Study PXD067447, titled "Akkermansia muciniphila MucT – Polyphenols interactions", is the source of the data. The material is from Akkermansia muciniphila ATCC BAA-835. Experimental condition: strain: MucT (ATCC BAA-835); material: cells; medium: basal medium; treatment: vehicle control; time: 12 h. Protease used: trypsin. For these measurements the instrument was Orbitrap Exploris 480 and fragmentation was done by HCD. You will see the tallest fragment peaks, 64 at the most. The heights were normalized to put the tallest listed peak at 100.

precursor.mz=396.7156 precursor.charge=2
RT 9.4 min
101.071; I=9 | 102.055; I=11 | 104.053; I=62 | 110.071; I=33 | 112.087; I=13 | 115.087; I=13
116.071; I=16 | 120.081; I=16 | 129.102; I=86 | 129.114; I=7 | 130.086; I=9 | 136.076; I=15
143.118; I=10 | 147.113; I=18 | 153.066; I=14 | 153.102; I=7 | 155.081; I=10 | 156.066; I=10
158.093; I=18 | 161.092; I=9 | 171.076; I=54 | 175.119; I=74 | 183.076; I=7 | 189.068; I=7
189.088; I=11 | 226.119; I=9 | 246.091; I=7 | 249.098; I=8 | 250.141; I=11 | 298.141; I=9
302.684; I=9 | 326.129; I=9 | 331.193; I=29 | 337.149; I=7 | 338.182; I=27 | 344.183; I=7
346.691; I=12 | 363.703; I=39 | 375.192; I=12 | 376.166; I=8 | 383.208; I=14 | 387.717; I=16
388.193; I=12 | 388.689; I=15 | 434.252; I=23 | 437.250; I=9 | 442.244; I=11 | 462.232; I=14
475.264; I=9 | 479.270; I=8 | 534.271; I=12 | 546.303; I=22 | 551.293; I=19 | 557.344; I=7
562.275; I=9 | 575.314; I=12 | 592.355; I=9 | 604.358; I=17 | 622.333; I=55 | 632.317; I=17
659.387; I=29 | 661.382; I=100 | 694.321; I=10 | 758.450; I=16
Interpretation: MGGIMKR, probability 95%
Modifications: none
Molecular formula: C32H61N11O8S2
Monoisotopic mass: 791.4146 Da
Precursor error: +2.6 ppm
From protein: Proton-translocating NADH-quinone oxidoreductase, chain L (Amuc_1606, B2ULN9)
Protein's organism: Akkermansia muciniphila
Observed mass: 791.417 Da
Order not shown by the fragments: M5-K6
Assignments: 104.05 Imm-M, 112.09 Imm-R-17, 129.11 Imm-R, 158.09 y(1)-17, 175.12 y(1), 189.07 b(2), 246.09 b(3), 302.68 y(5)^2, 331.19 y(6)^2, 434.25 y(3), 604.36 y(5), 661.38 y(6)